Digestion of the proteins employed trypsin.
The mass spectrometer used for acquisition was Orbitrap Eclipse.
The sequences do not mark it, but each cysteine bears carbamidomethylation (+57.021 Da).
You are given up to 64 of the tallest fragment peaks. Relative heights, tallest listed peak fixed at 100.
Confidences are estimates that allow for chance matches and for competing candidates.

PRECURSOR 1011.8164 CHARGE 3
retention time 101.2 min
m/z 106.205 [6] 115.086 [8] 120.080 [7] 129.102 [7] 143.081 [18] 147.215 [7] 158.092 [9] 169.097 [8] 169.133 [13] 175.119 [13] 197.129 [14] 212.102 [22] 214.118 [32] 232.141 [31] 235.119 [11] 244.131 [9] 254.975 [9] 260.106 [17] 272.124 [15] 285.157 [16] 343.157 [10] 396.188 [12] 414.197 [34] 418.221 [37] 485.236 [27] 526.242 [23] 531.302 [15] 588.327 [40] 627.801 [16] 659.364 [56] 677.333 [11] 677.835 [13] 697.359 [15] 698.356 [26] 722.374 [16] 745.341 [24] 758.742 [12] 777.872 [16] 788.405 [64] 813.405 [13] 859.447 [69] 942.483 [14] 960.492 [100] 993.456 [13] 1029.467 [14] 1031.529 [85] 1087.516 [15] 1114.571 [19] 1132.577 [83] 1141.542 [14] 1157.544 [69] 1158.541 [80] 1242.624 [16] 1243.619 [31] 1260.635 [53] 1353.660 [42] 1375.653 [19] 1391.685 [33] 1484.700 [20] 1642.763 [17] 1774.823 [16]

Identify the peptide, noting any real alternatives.
#1 AAAAEAFPHYQPVMSAMQTATAEAGLWGR (confidence 99%)

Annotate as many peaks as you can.
175.12 [y1+], 232.14 [y2+], 418.22 [y3+], 531.30 [y4+], 588.33 [y5+], 659.36 [y6+], 788.41 [y7+], 859.45 [y8+], 960.49 [y9+], 1031.53 [y10+], 1132.58 [y11+], 1260.64 [y12+], 1391.69 [y13+], 143.08 [b2+], 214.12 [b3+], 285.16 [b4+], 414.20 [b5+], 485.24 [b6+], 1157.54 [b11+], 627.80 [b12++], 1353.66 [b13+], 677.33 [b13++], 1484.70 [b14+], 1642.76 [b16+], 158.09 [y1-NH3+], 942.48 [y9-H2O+], 1114.57 [y11-H2O+], 1242.62 [y12-H2O+], 1243.62 [y12-NH3+], 396.19 [b5-H2O+], 993.46 [b19-NH3++], 115.09 [a2+], 169.13 [int. PV-CO], 197.13 [int. PV], 235.12 [int. PH], 244.13 [int. ATA], 260.11 [int. MQ], 272.12 [int. AAE], 526.24 [int. PHYQ], 120.08 [imm. F], 677.84 [b13++ iso1], 1158.54 [b11+ iso1]

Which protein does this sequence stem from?
Uncharacterized protein (TGME49_217680, S8EUV4), residues 1567 to 1595.

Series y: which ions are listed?
y1, y2, y3, y4, y5, y6, y7, y8, y9, y10, y11, y12 and y13.

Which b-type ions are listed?
b2, b3, b4, b5, b6, b11, b12, b13, b14 and b16.